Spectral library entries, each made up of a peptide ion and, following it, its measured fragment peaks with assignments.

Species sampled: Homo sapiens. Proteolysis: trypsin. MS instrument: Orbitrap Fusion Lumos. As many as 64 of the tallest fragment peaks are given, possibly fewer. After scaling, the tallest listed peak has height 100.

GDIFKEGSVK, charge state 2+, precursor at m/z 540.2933
110.0720, 26%
115.0871, 5%
116.0716, 6%
120.0814, 26% = imm(F)
126.0554, 5%
129.1028, 100% = y1-H2O+
130.0869, 32% = y1-NH3+
136.0762, 30%
147.1134, 45% = y1+
155.0822, 7%
157.1341, 5%
159.0923, 6%
171.0769, 5%
173.0564, 7% = b2+
173.0923, 5%
173.1291, 21%
175.1197, 30%
183.1136, 5%
185.0919, 6%
187.1082, 7%
187.1449, 8%
189.0877, 12%
201.1239, 16%
210.6233, 8%
213.0879, 26%
215.1392, 6%
217.0829, 12%
226.1199, 10%
246.1560, 8%
258.1450, 7% = a3+
260.1976, 5%
276.1721, 7%
286.1411, 17% = b3+
298.1771, 5%
301.0602, 10%
303.0580, 6%
329.1885, 5%
331.2230, 6%
377.2063, 27%
390.2365, 9% = y4+
397.7253, 8% = y7++
419.0352, 6%
454.2678, 14% = y8++
501.2700, 10% = y5-H2O+
519.2797, 18% = y5+
531.2925, 9% = parent-H2O++
531.7797, 5% = parent-NH3++
601.8152, 5%
647.3755, 31% = y6+
656.3516, 10%
688.3199, 5%
709.8537, 8%
710.3460, 5%
736.3682, 5%
745.3737, 7%
745.8726, 7%
752.3177, 7%
753.4028, 25%
778.3978, 5%
779.4234, 10%
794.4446, 41% = y7+
822.4207, 8%
865.4082, 7%
878.4930, 15%
Chance of being right: 99%